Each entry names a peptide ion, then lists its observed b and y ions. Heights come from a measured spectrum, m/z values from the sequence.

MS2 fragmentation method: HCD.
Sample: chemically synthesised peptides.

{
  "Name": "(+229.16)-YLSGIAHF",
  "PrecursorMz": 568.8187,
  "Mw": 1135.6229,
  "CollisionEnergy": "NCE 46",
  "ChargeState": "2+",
  "ions": [[166.086,3,"y1"],[303.145,11,"y2"],[393.234,36,"b1"],[506.318,23,"b2"],[593.350,36,"b3"],[650.371,100,"b4"],[763.455,23,"b5"],[834.492,7,"b6"]]
}

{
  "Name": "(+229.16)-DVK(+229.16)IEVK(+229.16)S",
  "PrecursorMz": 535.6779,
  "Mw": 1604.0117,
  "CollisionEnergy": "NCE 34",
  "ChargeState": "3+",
  "ions": [[345.197,57,"b1"],[401.265,26,"b3²⁺"],[444.266,12,"b2"],[457.807,26,"b4²⁺"],[463.308,19,"y2"],[522.329,85,"b5²⁺"],[562.376,31,"y3"],[571.863,34,"b6²⁺"],[581.384,31,"y6²⁺"],[630.918,100,"y7²⁺"],[691.419,29,"y4"],[804.503,17,"y5"]]
}

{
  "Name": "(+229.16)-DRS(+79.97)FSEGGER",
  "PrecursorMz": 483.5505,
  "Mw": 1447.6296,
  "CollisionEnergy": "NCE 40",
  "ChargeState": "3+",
  "ions": [[175.119,97,"y1"],[251.153,65,"b2²⁺"],[304.162,4,"y2"],[334.652,21,"b3²⁺"],[345.197,55,"b1"],[361.183,11,"y3"],[418.204,100,"y4"],[451.702,2,"b5²⁺"],[501.298,4,"b2"],[516.223,3,"b6²⁺"],[544.734,4,"b7²⁺"],[547.247,44,"y5"],[573.245,7,"b8²⁺"],[634.279,52,"y6"],[637.766,5,"b9²⁺"],[781.348,24,"y7"]]
}

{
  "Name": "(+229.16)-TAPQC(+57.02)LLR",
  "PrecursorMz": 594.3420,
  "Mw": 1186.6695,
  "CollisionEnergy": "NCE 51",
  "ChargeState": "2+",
  "ions": [[175.119,54,"y1"],[288.203,7,"y2"],[331.218,42,"b1"],[401.287,3,"y3"],[402.255,100,"b2"],[499.308,4,"b3"],[561.318,4,"y4"],[627.366,24,"b4"],[689.376,2,"y5"],[786.429,6,"y6"],[787.397,5,"b5"],[857.466,2,"y7"]]
}